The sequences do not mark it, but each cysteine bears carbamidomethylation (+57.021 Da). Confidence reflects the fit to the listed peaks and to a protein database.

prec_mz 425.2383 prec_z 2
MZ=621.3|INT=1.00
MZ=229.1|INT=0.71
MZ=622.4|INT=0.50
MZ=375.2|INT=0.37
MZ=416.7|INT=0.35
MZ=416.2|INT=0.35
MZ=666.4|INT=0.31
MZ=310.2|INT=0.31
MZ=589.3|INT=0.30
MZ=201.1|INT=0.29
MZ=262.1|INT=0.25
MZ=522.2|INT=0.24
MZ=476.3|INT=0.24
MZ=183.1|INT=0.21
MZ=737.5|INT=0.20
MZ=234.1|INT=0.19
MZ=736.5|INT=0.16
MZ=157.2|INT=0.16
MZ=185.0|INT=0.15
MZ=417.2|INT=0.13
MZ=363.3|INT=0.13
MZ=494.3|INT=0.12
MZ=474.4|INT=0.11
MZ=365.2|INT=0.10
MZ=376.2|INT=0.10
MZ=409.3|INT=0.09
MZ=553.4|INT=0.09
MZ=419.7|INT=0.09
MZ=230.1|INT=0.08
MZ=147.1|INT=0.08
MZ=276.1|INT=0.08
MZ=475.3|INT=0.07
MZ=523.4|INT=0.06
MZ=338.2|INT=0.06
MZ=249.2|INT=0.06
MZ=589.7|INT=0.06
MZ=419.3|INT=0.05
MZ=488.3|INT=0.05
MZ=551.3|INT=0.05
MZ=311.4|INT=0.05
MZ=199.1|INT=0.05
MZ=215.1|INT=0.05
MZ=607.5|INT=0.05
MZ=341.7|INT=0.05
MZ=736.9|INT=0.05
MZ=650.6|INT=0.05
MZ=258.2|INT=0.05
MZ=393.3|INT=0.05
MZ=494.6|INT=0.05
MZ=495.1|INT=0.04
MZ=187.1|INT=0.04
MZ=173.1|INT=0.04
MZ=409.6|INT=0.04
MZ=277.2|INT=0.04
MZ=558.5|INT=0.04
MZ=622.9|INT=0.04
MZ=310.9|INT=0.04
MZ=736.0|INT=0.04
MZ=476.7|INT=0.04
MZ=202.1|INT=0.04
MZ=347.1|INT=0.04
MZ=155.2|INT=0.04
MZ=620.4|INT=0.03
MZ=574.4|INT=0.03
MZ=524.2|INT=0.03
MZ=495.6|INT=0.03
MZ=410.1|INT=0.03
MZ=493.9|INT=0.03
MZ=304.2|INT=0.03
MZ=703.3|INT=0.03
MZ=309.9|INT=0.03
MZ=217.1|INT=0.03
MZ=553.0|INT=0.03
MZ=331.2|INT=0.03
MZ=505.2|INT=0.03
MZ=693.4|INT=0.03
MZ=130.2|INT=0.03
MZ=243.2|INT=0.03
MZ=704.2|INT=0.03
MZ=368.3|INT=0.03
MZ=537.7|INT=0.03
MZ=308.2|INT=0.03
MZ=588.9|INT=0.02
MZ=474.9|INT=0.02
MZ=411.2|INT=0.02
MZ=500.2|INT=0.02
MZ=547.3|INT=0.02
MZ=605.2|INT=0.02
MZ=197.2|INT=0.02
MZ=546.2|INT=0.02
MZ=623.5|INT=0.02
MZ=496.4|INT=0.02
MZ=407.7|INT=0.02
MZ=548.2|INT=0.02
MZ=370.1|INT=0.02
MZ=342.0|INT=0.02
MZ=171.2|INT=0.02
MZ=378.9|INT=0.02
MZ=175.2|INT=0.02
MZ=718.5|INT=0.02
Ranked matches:
  LDFVVEK | 0.99
Modifications: none
Chemical formula: C40H64N8O12
Calculated monoisotopic mass: 848.4644 Da
Explained intensity: 38%
Cleavages seen: 6 of 6
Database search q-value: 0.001
Source protein: Uncharacterized protein (AB1Y20_012781, A0AB34IJT5)
Organism: Prymnesium parvum
Order taken from the database: none
Ions assigned:
m/z 147.1: y1
m/z 201.1: a2
m/z 229.1: b2
m/z 258.2: y2-H2O
m/z 276.1: y2
m/z 375.2: y3
m/z 376.2: b3
m/z 416.2: precursor-H2O++
m/z 474.4: y4
m/z 574.4: b5
m/z 621.3: y5
m/z 622.4: y5 isotope
m/z 736.5: y6

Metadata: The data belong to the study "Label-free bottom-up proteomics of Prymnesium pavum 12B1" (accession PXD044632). This sample is of Prymnesium parvum origin. Sample conditions: strain: 12B1; material: lyophilized cell pellet; extract: tryptic peptides (urea/SDS lysate). The proteins underwent trypsin digestion. Data were collected with CID fragmentation on Orbitrap Fusion. Low-resolution MS/MS; allow 0.5 m/z on fragment masses.